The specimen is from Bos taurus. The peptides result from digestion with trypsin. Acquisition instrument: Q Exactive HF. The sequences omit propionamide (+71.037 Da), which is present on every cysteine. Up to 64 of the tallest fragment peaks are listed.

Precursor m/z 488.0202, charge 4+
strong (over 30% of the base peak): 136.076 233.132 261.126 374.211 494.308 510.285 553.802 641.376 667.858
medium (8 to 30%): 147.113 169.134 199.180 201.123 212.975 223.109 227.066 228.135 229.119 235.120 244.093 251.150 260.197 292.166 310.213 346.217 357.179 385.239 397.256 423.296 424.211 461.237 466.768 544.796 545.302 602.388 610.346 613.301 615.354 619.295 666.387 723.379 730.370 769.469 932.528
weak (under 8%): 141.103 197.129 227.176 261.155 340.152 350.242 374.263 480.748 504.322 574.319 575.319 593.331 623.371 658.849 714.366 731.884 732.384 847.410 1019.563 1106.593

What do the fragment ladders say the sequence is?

From precursor m/z 488.0202 and charge 4+, the neutral mass comes to 1948.052 Da.

y series, C-terminal residue first, counted from water plus a proton (19.018):
y1 147.113: +128.095 = K
y2 260.197: +113.084 = L/I
y3 397.256: +137.059 = H
y4 494.308: +97.052 = P
y5 641.376: +147.068 = F
y6 769.469: +128.093 = K
y7 932.528: +163.059 = Y
y8 1019.563: +87.035 = S
y9 1106.593: +87.030 = S
What is left from the last y ion to MH+: 842.47 = a gap, left open

Beginning at a proton (1.007), read the b ions from the N-terminus:
b2 261.126: +260.119 = possibly L/I + M(+15.99), or P + Y (order not shown)
b3 374.211: +113.085 = L/I
b5 615.354: +241.143 = possibly L/I + Q (order not shown)
b6 730.370: +115.016 = D

From b 730.370, y 1106.593 and the neutral mass: 113.10 = L/I

Putting the steps together: [260.119 Da]L[241.143 Da]DLSSYKFPHLK. This is not a full sequence. Leu and Ile weigh the same, so both are written L.

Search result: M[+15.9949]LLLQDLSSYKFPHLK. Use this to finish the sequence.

M[+15.9949]L weighs 260.119, for the gap of 260.119.
LQ weighs 241.143, for the gap of 241.143.
The whole peptide comes to 1948.049 Da, against 1948.052 measured.

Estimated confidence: 99%
Fragment annotation: y1 (147.113); y2 (260.197); y3 (397.256); y4 (494.308); y5 (641.376); y6 (769.469); y6++ (385.239); y7 (932.528); y7++ (466.768); y8 (1019.563); y8++ (510.285); y9 (1106.593); y9++ (553.802); y10++ (610.346); y11++ (667.858); y12++ (731.884); b2 (261.126); b3 (374.211); b5 (615.354); b6 (730.370); y9-H2O++ (544.796); y11-H2O++ (658.849); y12-NH3++ (723.379); b2-CH4SO (197.129); b3-CH4SO (310.213); b4-CH4SO (423.296); a2 (233.132); a3 (346.217); int(LL-CO) (199.180); int(LS) (201.123); int(LL) (227.176); int(DL) (229.119); int(PH) (235.120); int(QD) (244.093); int(HL) (251.150); int(YK) (292.166); int(LQD) (357.179); immonium Y (136.076); y9-H2O++ isotope (545.302); y12++ isotope (732.384)